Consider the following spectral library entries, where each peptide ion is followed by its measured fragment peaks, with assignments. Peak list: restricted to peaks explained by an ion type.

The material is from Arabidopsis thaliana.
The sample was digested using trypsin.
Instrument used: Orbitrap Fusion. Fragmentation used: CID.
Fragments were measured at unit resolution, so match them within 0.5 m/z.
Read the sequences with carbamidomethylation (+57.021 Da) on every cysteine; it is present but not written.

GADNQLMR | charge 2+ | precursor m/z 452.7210
175.16, Intensität 42 = y1
226.11, Intensität 11 = b3-H2O
244.14, Intensität 21 = b3
306.17, Intensität 75 = y2
388.73, Intensität 77 = y6++
419.27, Intensität 53 = y3
420.33, Intensität 18 = y3 isotope
443.80, Intensität 100 = precursor-H2O++
547.31, Intensität 28 = y4
548.16, Intensität 10 = y4 isotope
581.33, Intensität 8 = b6-H2O
599.19, Intensität 19 = b6
661.36, Intensität 45 = y5
662.46, Intensität 15 = y5 isotope
713.41, Intensität 31 = b7-NH3
730.36, Intensität 41 = b7
776.36, Intensität 74 = y6
Certainty: 99%

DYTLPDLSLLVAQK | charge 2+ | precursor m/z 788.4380
279.15, Intensität 4 = b2
346.35, Intensität 7 = y3
362.20, Intensität 23 = b3-H2O
379.99, Intensität 6 = y7++
380.33, Intensität 6 = b3
445.37, Intensität 8 = y4
475.29, Intensität 25 = b4-H2O
493.22, Intensität 10 = b4
542.27, Intensität 8 = y10++
598.99, Intensität 3 = y11++
671.40, Intensität 5 = y6
758.61, Intensität 8 = y7
759.59, Intensität 4 = y7 isotope
779.55, Intensität 7 = precursor-H2O++
1083.77, Intensität 100 = y10
1084.76, Intensität 30 = y10 isotope
1131.71, Intensität 5 = b10
1196.74, Intensität 5 = y11
1230.78, Intensität 5 = b11
1231.85, Intensität 3 = b11 isotope
1297.91, Intensität 3 = y12
Certainty: 99%

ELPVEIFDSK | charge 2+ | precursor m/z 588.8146
215.25, Intensität 7 = a2
243.15, Intensität 12 = b2
349.15, Intensität 8 = y3
421.23, Intensität 6 = b4-H2O
439.35, Intensität 5 = b4
467.79, Intensität 100 = y8++
496.34, Intensität 38 = y4
497.32, Intensität 4 = y4 isotope
550.24, Intensität 19 = b5-H2O
551.07, Intensität 3 = b5-H2O isotope
579.84, Intensität 47 = precursor-H2O++
609.52, Intensität 12 = y5
663.40, Intensität 19 = b6-H2O
738.29, Intensität 7 = y6
934.56, Intensität 35 = y8
935.57, Intensität 10 = y8 isotope
Certainty: 99%